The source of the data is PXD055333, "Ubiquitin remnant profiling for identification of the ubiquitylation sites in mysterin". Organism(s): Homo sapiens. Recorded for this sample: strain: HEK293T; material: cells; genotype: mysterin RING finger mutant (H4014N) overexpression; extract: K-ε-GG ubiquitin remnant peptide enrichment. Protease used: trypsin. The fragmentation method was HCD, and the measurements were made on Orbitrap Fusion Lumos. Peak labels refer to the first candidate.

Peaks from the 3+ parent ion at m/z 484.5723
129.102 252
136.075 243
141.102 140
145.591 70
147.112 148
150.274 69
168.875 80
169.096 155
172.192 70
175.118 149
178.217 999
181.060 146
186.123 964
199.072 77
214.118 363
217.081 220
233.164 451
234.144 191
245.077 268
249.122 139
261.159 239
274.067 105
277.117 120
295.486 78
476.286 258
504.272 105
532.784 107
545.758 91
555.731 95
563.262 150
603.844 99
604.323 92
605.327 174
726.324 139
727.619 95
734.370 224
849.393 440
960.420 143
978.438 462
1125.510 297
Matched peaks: 147.112 is y_1 | 234.144 is y_2 | 476.286 is y_3 | 605.327 is y_4 | 734.370 is y_5 | 849.393 is y_6 | 978.438 is y_7 | 1125.510 is y_8 | 563.262 is y_8²⁺ | 214.118 is b_2 | 129.102 is y_1-H2O | 960.420 is y_7-H2O | 186.123 is a_2 | 217.081 is internal ED-CO | 233.164 is internal IF-CO | 245.077 is internal ED | 249.122 is internal FE-CO | 261.159 is internal IF | 277.117 is internal FE
Top candidate: NVIFEDEEK(gg)SK
Confidence in the match: confident
Modifications: a diglycine remnant of ubiquitin on K9
Elemental formula: C62H98N16O24
Precursor mass error: +0.7 ppm
Explained intensity: 63%
Bond coverage: 9 of 10
Protein's organism: Homo sapiens
Observed mass: 1450.695 Da
Stretches of unproven order: N1-V2